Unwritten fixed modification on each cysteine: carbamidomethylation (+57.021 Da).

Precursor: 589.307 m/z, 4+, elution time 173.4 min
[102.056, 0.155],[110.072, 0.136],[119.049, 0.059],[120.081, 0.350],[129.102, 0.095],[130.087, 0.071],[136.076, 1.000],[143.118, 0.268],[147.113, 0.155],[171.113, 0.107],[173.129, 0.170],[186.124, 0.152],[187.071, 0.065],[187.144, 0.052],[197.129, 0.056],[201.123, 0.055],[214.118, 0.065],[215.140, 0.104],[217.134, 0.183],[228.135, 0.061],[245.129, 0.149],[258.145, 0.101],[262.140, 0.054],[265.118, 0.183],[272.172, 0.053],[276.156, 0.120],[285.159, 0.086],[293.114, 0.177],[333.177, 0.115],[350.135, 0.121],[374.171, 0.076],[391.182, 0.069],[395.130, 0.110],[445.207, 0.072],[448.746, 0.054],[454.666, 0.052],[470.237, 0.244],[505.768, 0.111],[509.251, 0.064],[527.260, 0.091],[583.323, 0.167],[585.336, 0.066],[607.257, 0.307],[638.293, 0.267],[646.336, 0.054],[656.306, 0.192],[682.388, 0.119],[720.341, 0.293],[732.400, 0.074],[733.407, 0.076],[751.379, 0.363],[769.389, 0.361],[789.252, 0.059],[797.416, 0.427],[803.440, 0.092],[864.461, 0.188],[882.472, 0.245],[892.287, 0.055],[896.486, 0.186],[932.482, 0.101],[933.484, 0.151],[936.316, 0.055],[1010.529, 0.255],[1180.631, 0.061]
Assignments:
  102.056 a1
  110.072 H immonium
  120.081 F immonium
  129.102 y1-H2O
  130.087 y1-NH3
  136.076 Y immonium
  143.118 internal GI-CO
  147.113 y1
  171.113 internal GI
  186.124 internal NV-CO
  187.071 internal EG
  214.118 internal NV
  215.140 a2
  228.135 y6+++
  262.140 y2
  265.118 internal YE-CO
  285.159 internal GIN
  293.114 internal YE
  333.177 y3
  350.135 internal YEG
  448.746 y8++
  470.237 y4
  505.768 y9++
  509.251 b4-H2O
  527.260 b4
  583.323 y5
  638.293 b5-H2O
  646.336 y12-H2O++
  656.306 b5
  682.388 y6
  751.379 b6-H2O
  769.389 b6
  797.416 y7
  864.461 b7-H2O
  882.472 b7
  896.486 y8
  1010.529 y9
  1180.631 y11
Sequence: ELFHELIYEGINVDVIHADK 0.99
Modified residues: none | Chemical formula: C108H164N26O33 | Intensity explained: 72% | Bond coverage: 14 of 19 | Source protein: Probable ATP-dependent RNA helicase DDX52 (DDX52, Q5F3Y6) | Location: 421-440 | Taxon: Gallus gallus | Precursor neutral mass: 2353.199 Da

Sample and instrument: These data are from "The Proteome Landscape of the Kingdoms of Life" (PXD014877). The sample: organism: Gallus gallus; fraction: high-pH fraction 7. The digest was prepared with trypsin. MS/MS on Q Exactive, fragmentation by HCD.